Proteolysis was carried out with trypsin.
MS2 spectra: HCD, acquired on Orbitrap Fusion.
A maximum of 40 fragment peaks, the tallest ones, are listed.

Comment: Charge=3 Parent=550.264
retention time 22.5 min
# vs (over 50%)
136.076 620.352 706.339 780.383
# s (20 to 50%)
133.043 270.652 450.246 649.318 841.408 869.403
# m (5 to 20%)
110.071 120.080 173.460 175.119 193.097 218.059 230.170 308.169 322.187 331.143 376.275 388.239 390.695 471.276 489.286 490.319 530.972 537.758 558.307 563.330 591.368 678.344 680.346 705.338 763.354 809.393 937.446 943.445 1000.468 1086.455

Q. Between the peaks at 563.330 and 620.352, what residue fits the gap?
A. A gap of 57.022 fits glycine (G), residue mass 57.021.

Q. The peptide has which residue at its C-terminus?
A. R (arginine).

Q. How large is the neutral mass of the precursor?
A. Multiplying (m/z − 1.00728) by 3 gives a neutral mass of 1647.770 Da.

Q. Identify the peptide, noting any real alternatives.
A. (tmt)-TGTC(cam)GYC(cam)GLQFR (99%)

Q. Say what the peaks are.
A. 175.119 [y(1)], 322.187 [y(2)], 450.246 [y(3)], 563.330 [y(4)], 620.352 [y(5)], 780.383 [y(6)], 390.695 [y(6)++], 943.445 [y(7)], 1000.468 [y(8)], 388.239 [b(2)], 489.286 [b(3)], 649.318 [b(4)], 706.339 [b(5)], 869.403 [b(6)], 1086.455 [b(8)], 763.354 [y(6)-NH3], 471.276 [b(3)-H2O], 678.344 [a(5)], 841.408 [a(6)], 218.059 [internal C(cam)G], 331.143 [internal C(cam)GL], 120.080 [imm. F], 133.043 [imm. C(cam)], 136.076 [imm. Y], 230.170 [tag ion]

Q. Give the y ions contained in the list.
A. y1, y2, y3, y4, y5, y6, y7 and y8.